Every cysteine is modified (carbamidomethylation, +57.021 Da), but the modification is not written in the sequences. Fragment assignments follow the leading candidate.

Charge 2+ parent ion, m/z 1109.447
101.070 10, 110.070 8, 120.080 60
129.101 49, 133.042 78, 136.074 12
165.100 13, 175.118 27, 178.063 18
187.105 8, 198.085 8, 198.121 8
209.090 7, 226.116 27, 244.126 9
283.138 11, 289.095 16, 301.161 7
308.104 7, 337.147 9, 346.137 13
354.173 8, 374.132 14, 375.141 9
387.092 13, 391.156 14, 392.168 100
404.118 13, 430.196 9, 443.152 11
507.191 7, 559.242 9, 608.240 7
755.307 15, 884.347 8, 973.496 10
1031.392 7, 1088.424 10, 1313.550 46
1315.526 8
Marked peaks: 175.118 (y1), 392.168 (y3), 507.191 (y4), 608.240 (y5), 755.307 (y6), 884.347 (y7), 1313.550 (y11), 374.132 (b3), 375.141 (y3-NH3), 346.137 (a3), 198.121 (internal-PQ-CO), 226.116 (internal-PQ), 244.126 (internal-DK), 283.138 (internal-PQG), 289.095 (internal-CQ), 308.104 (internal-FC), 404.118 (internal-CQD), 101.070 (imm Q), 120.080 (imm F), 133.042 (imm C(cam))
Call: (pyro)-QDFCQDKPQGFEFTDGCR
Reliability: 0.90
Molecular formula: C94H132N26O33S2; Explained intensity: 67%; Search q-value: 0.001; Observed mass: 2216.879 Da

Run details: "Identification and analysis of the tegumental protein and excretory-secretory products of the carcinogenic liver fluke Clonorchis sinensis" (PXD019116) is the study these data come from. The study's record names Rattus norvegicus and Clonorchis sinensis. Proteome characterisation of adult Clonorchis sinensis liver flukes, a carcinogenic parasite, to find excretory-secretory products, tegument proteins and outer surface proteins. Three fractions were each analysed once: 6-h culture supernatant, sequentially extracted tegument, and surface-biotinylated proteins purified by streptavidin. The sample: time: adult stage. The protease used was trypsin. Instrument | LTQ Orbitrap Elite.